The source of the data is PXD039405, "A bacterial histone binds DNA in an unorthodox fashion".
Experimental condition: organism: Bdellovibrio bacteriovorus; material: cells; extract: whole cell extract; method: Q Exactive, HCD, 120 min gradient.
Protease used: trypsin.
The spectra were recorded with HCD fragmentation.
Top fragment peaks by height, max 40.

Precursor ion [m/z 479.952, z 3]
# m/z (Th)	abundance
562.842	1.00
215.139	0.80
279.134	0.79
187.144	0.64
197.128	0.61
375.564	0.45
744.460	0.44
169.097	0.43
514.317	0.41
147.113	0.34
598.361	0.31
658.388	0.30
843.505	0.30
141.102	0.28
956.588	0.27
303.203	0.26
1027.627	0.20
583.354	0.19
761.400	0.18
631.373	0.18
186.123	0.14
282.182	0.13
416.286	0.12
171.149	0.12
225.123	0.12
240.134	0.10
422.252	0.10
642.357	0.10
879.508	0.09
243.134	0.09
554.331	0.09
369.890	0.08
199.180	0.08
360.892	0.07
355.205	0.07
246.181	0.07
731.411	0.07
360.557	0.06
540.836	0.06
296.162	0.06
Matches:
#1 EIAPALK[Carbamidomethyl]NQLGVK (confidence 90%)
Modifications: carbamidomethylation on K7; Matched intensity: 61%; Source protein: Large ribosomal subunit protein uL5 (rplE, Q6MJ25); Location: 11-23; Observed mass: 1436.834 Da; Order not fixed by the main ion series: E1-I2, N8-Q9
Fragment matches:
141.10 → internal AP-CO
147.11 → y1
169.10 → internal AP
215.14 → a2
225.12 → b2-H2O
240.13 → internal APA
243.13 → b2
246.18 → y2
282.18 → internal IAP
296.16 → b3-H2O
303.20 → y3
375.56 → y10 3+
416.29 → y4
422.25 → y7 2+
514.32 → y9 2+
554.33 → y10-NH3 2+
562.84 → y10 2+
598.36 → y11 2+
658.39 → y6
843.51 → y7
956.59 → y8
1027.63 → y9